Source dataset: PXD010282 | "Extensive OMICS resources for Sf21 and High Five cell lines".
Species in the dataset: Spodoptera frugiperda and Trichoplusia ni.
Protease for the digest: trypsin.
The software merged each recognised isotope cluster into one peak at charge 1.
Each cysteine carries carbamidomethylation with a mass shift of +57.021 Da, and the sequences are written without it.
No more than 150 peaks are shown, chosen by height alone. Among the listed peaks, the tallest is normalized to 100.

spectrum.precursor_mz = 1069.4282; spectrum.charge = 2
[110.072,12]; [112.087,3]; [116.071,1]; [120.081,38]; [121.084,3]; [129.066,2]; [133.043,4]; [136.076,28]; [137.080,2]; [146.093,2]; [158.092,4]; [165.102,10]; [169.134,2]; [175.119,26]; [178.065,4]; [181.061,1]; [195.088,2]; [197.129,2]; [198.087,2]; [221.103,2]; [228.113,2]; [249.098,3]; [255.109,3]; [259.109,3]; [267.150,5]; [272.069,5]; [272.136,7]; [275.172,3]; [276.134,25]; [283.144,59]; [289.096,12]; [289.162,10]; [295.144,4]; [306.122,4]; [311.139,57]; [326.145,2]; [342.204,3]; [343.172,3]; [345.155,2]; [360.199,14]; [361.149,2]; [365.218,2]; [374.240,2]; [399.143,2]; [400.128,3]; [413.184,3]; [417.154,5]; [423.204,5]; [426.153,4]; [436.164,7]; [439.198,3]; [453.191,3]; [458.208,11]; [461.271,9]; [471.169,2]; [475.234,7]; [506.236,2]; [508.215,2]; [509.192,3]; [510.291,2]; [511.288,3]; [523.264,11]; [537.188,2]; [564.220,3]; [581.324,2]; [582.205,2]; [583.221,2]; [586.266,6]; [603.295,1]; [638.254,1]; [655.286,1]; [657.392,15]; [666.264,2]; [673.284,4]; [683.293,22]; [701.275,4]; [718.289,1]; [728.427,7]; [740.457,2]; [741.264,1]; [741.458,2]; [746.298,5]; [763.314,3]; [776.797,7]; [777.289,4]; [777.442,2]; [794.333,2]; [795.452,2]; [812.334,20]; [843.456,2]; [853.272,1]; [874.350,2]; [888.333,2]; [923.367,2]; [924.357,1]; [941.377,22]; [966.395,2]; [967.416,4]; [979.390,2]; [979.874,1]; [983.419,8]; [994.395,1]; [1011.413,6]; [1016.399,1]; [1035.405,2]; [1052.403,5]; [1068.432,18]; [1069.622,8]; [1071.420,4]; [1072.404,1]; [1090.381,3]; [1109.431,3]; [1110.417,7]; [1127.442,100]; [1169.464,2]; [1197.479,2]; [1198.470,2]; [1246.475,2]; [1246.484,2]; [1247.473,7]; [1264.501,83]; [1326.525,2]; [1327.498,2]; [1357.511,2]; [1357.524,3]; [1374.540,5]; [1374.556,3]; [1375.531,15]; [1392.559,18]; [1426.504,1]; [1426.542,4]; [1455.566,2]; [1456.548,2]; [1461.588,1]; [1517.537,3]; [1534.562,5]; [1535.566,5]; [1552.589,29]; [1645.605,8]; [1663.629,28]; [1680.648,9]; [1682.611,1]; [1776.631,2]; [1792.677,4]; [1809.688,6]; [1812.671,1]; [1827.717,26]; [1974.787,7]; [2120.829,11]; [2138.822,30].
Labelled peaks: 175.119 [y1]; 289.162 [y2]; 360.199 [y3]; 523.264 [y4]; 683.293 [y5]; 812.334 [y6]; 941.377 [y7]; 1127.442 [y9]; 564.220 [y9++]; 1264.501 [y10]; 1392.559 [y11]; 1552.589 [y12]; 776.797 [y12++]; 1680.648 [y13]; 1827.717 [y14]; 1974.787 [y15]; 311.139 [b2]; 458.208 [b3]; 586.266 [b4]; 746.298 [b5]; 874.350 [b6]; 1011.413 [b7]; 1197.479 [b9]; 1326.525 [b10]; 1455.566 [b11]; 158.092 [y1-NH3]; 272.136 [y2-NH3]; 343.172 [y3-NH3]; 506.236 [y4-NH3]; 666.264 [y5-NH3]; 794.333 [y6-H2O]; 923.367 [y7-H2O]; 924.357 [y7-NH3]; 1052.403 [y8-H2O]; 1109.431 [y9-H2O]; 1110.417 [y9-NH3]; 1246.484 [y10-H2O]; 1247.473 [y10-NH3]; 1374.556 [y11-H2O]; 1375.531 [y11-NH3]; 1663.629 [y13-NH3]; 979.390 [y15-NH3++]; 994.395 [b7-NH3]; 283.144 [a2]; 983.419 [a7]; 195.088 [int. HG]; 267.150 [int. FF-CO]; 276.134 [int. FQ]; 289.096 [int. QC]; 295.144 [int. FF]; 417.154 [int. QCQ]; 423.204 [int. FFQ]; 426.153 [int. CQH]; 436.164 [int. FQC]; 110.072 [imm. H]; 112.087 [imm. R-NH3]; 120.081 [imm. F]; 133.043 [imm. C(cam)]; 136.076 [imm. Y]; 121.084 [imm. F M+1]; 137.080 [imm. Y M+1]; 777.289 [y12++ M+1]; 1198.470 [b9 M+1]; 1456.548 [b11 M+1]
Leading candidate: YFFQCQHGEEECYANR
Chance of being right: 99%
Modifications: only the fixed ones | Chemical formula: C92H124N26O30S2 | Calculated monoisotopic mass: 2136.8418 Da | Precursor mass error: +0.0 ppm | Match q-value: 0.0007 | Precursor neutral mass: 2136.842 Da | Order taken from the database: G8-E9